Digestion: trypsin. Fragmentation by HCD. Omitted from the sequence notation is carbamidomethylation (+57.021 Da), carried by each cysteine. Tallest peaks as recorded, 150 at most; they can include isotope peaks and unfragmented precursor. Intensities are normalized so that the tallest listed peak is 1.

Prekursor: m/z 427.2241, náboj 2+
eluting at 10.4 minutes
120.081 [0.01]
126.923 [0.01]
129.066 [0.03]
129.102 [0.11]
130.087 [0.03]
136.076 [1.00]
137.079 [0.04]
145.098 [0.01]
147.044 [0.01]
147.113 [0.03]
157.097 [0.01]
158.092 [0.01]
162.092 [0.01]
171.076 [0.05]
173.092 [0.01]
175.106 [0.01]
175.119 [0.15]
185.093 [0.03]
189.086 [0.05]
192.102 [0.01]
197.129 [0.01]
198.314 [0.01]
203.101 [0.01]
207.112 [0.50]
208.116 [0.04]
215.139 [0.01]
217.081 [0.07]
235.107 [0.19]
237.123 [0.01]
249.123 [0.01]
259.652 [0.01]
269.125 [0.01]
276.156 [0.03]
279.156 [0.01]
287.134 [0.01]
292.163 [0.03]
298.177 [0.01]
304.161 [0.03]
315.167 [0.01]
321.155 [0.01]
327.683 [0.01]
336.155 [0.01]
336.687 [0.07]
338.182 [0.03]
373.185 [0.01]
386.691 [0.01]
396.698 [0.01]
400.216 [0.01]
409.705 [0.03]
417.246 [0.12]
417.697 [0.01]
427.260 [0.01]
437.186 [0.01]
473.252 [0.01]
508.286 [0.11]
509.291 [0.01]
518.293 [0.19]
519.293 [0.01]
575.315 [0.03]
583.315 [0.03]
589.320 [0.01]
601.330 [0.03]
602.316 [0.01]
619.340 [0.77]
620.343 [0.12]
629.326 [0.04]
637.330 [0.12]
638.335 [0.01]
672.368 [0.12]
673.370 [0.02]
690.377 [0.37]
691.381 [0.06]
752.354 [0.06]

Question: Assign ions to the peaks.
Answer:
y1 +R 175.119
y2 +E 304.161
y3 +L 417.246
y4 +T 518.293
y4^2 259.652
y5 +T 619.340
y6 +A 690.377
b2 +YA 235.107
b3 +T 336.155
y1-17 158.092
y2-17 287.134
y3-17 400.216
y5-18 601.330
y5-17 602.316
y6-18 672.368
y6-18^2 336.687
a2 207.112
int(AT-28) 145.098
int(AT) 173.092
int(TT-28) 175.106
int(TT-18) 185.093
int(TL-18) 197.129
int(TT) 203.101
int(TL) 215.139
imm Y 136.076
imm Y+i 137.079
a2+i 208.116
y4+i 519.293
y5+i 620.343
y6-18+i 673.370
y6+i 691.381

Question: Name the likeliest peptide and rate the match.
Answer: YATTLER
Confidence in the match: 99%
Could also be: none in contention

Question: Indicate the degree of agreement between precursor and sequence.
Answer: The error is -0.6 ppm relative to the theoretical m/z of 427.2243.